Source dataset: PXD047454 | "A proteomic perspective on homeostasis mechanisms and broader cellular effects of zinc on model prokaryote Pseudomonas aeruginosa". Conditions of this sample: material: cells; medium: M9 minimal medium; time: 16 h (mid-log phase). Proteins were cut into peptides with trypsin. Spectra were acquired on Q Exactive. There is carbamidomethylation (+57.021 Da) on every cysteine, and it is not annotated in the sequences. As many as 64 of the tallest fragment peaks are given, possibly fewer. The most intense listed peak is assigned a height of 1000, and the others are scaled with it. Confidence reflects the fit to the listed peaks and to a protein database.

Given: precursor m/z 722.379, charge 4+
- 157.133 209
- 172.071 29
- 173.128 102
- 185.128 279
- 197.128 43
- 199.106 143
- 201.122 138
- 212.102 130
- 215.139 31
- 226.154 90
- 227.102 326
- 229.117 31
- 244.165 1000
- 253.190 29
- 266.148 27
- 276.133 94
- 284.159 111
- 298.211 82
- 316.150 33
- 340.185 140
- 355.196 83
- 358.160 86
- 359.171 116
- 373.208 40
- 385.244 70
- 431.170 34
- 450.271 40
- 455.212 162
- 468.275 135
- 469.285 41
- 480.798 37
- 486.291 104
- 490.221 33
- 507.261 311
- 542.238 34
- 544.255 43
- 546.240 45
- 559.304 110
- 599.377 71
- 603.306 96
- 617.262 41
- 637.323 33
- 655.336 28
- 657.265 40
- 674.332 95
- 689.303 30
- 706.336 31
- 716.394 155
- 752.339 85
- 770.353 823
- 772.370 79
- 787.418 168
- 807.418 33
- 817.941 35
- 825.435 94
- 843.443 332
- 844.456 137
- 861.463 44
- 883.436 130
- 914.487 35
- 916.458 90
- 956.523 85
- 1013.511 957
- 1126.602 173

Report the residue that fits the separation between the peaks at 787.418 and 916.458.
The spacing comes out at 129.040. That corresponds to glutamate (E), residue mass 129.043.

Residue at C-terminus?
Lysine, K.

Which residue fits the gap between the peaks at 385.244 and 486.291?
Subtraction gives 101.047, which matches the residue mass of threonine (T) (101.048).

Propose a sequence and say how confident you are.
LAISTLEDLANGSFQTVIPEIDSLDPK, very high

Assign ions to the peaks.
y2 at 244.165, y5 at 559.304, y6 at 674.332, y7 at 787.418, y8 at 916.458, y9 at 1013.511, y9^2 at 507.261, y10 at 1126.602, b2 at 185.128, b3 at 298.211, b4 at 385.244, b5 at 486.291, b6 at 599.377, b8 at 843.443, b9 at 956.523, y2-H2O at 226.154, b5-H2O at 468.275, b8-H2O at 825.435, a2 at 157.133, internal NG at 172.071, internal IS-CO at 173.128, internal TL-H2O at 197.128, internal PE-CO at 199.106, internal IS at 201.122, internal TL at 215.139, internal PE at 227.102, internal DL at 229.117, internal FQ at 276.133, internal IDS at 316.150, internal IPE at 340.185, internal LED at 358.160, internal AIST at 373.208, internal PEID at 455.212

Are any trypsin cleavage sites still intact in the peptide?
There are none.

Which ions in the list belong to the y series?
y2, y5, y6, y7, y8, y9 and y10.